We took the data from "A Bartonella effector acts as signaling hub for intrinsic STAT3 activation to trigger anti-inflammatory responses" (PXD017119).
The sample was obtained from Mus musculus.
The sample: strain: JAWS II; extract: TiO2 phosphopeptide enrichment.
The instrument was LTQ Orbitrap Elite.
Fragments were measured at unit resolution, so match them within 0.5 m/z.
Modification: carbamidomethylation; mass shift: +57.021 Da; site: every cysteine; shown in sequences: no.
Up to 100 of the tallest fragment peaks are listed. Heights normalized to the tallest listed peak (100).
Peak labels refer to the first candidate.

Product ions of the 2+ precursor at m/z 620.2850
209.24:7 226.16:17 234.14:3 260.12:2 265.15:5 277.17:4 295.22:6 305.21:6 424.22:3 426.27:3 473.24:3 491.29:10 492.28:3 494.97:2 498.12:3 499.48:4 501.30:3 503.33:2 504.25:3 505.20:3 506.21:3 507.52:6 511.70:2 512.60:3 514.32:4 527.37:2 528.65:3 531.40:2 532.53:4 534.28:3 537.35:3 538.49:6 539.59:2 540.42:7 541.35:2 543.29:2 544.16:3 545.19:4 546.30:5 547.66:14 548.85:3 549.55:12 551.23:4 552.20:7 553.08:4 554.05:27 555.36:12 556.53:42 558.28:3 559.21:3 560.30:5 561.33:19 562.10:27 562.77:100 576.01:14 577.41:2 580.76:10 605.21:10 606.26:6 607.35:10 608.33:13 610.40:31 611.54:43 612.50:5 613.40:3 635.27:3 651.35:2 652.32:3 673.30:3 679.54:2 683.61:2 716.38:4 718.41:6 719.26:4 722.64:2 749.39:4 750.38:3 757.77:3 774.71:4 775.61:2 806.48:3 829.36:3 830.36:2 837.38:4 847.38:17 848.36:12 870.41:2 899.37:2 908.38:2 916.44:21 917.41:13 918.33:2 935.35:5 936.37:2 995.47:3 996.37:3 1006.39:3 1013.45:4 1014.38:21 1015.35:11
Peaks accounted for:
b2: 226.16
y2: 234.14
b3-H3PO4: 295.22
y3: 305.21
b4-H3PO4: 424.22
y5-H2O: 473.24
y5: 491.29
y5 iso1: 492.28
b4-H2O: 504.25
b5-H3PO4: 537.35
y10^2: 556.53
y6: 605.21
prec-H2O^2: 611.54
b5: 635.27
b6-H3PO4: 651.35
y7: 718.41
b6: 749.39
y8-H2O: 829.36
b8-H3PO4: 837.38
y8: 847.38
y8 iso1: 848.36
b9-H3PO4: 908.38
y9-H3PO4: 916.44
y9-H3PO4 iso1: 917.41
b8: 935.35
b8 iso1: 936.37
b10-H3PO4: 995.47
y9-H2O: 996.37
b9: 1006.39
y10-H3PO4: 1013.45
y9: 1014.38
y9 iso1: 1015.35
Proposed sequence: KPS(ph)ELNGEASK (prob. 99%)
Modifications: phosphorylation on S3
Elemental formula: C48H83N14O22P
Monoisotopic mass: 1238.5544 Da
Precursor mass error: +0.8 ppm
Matched intensity: 38%
Backbone bonds with an ion: 8 of 10
Measured neutral mass: 1238.555 Da